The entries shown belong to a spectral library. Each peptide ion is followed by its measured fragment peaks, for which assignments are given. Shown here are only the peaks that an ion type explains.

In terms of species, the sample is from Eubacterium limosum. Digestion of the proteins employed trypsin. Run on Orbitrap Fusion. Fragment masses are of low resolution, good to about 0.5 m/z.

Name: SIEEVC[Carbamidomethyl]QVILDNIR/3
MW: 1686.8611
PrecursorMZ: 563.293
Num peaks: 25
201.12 9 b2
315.83 10 y5^2
372.41 19 y6^2
402.23 8 y3
421.82 6 y7^2
459.22 27 b4
473.31 49 b8^2
486.06 8 y8^2
517.28 49 y4
518.27 9 y4 iso1
529.86 100 b9^2
540.21 9 b5-H2O
556.87 6 y9-H2O^2
586.34 37 b10^2
630.35 81 y5
631.29 26 y5 iso1
743.44 49 y6
744.56 52 y12^2
757.47 7 b13^2
842.48 6 y7
846.45 11 b7
945.34 28 b8
946.41 18 b8 iso1
1058.42 12 b9
1059.36 7 b9 iso1
Confidence in the match: secure

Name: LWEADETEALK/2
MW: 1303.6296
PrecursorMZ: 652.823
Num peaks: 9
300.10 32 b2
561.27 10 y5
596.36 25 y10^2
643.42 100 p-H2O^2
805.34 15 y7
876.36 36 y8
877.55 13 y8 iso1
1005.47 68 y9
1006.39 37 y9 iso1
Confidence in the match: secure